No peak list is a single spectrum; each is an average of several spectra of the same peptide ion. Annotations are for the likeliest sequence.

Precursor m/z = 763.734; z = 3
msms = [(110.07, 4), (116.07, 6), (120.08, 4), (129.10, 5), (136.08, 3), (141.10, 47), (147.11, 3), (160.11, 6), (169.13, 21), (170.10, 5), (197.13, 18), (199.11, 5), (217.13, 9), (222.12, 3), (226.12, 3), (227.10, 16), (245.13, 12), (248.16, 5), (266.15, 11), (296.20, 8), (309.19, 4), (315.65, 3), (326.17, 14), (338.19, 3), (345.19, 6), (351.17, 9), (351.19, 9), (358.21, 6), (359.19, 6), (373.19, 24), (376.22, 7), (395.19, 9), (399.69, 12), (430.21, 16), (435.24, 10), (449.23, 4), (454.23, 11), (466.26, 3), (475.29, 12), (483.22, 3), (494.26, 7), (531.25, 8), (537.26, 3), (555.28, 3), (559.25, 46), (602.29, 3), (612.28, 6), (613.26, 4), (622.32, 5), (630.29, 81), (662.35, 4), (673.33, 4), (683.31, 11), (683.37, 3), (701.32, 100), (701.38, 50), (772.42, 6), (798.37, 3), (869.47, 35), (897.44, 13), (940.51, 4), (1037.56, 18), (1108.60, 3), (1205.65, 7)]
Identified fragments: y2-NH3++ = 116.07, imm(F) = 120.08, y1-H2O = 129.10, y1 = 147.11, y2 = 248.16, int(PAP) = 266.15, int(PVV) = 296.20, int(PEV) = 326.17, y6++ = 351.19, y3-H2O = 358.21, y3-NH3 = 359.19, y3 = 376.22, int(PAPE) = 395.19, y8++ = 435.24, int(PEVQ) = 454.23, y4 = 475.29, int(PAPEV) = 494.26, int(PEVQT) = 555.28, int(PAPEVQ) = 622.32, y6-H2O = 683.37, y6 = 701.38, y7 = 772.42, y8 = 869.47, y9 = 940.51, y10 = 1037.56, y11 = 1108.60, y12 = 1205.65
Putative peptide: [+57.0215]-FGQGEAAPVVAPAPAPAPEVQTK
Confidence: 0.75
Runners-up: FGQGE[+57.0215]AAPVVAPAPAPAPEVQTK (confidence 0.25)
Positional isomers that this scan does not fully resolve.

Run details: The material is from Escherichia coli. Fragmentation by HCD.